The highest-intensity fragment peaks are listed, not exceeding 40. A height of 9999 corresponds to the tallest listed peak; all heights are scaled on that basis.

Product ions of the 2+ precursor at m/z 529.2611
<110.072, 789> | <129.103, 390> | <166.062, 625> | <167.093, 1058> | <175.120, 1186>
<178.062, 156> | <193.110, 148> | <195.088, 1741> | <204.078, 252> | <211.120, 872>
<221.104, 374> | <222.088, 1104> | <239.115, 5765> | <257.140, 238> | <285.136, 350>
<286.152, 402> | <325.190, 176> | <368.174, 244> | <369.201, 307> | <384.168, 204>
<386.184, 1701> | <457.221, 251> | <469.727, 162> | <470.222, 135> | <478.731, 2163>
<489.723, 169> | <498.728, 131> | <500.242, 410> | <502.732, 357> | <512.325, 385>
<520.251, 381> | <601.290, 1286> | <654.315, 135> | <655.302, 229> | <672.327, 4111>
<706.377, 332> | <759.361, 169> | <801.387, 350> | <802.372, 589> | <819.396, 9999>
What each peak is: immonium H = 110.072 | internal GH-CO = 167.093 | y1 = 175.120 | internal GH = 195.088 | a2 = 211.120 | b2-H2O = 221.104 | b2 = 239.115 | internal HF-CO = 257.140 | internal HF = 285.136 | b3-H2O = 368.174 | y3 = 369.201 | b3 = 386.184 | b4 = 457.221 | y8-H2O++ = 469.727 | y8-NH3++ = 470.222 | y8++ = 478.731 | y4 = 500.242 | precursor-H2O++ = 520.251 | y5 = 601.290 | y6-H2O = 654.315 | y6-NH3 = 655.302 | y6 = 672.327 | y7-H2O = 801.387 | y7-NH3 = 802.372 | y7 = 819.396
Rank 1: THFATMGHR
Certainty: 0.90
Mods: none; Monoisotopic mass: 1056.4923 Da; Precursor mass error: +14.5 ppm; Backbone bonds with an ion: 7 of 8; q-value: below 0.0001; Protein match: Zinc resistance-associated protein homolog (DVU_3384, Q725P0); Residues: 128-136; Organism: Nitratidesulfovibrio vulgaris; Observed mass: 1056.508 Da; Order taken from the database: G7-H8

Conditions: The study's record names Nitratidesulfovibrio vulgaris str. Hildenborough and Methanococcus maripaludis S2. The sample: material: whole cells; medium: CCMA medium, anaerobic, 37 °C; time: stationary phase. Proteins were subjected to digestion with trypsin. Instrument: Orbitrap Exploris 480, HCD.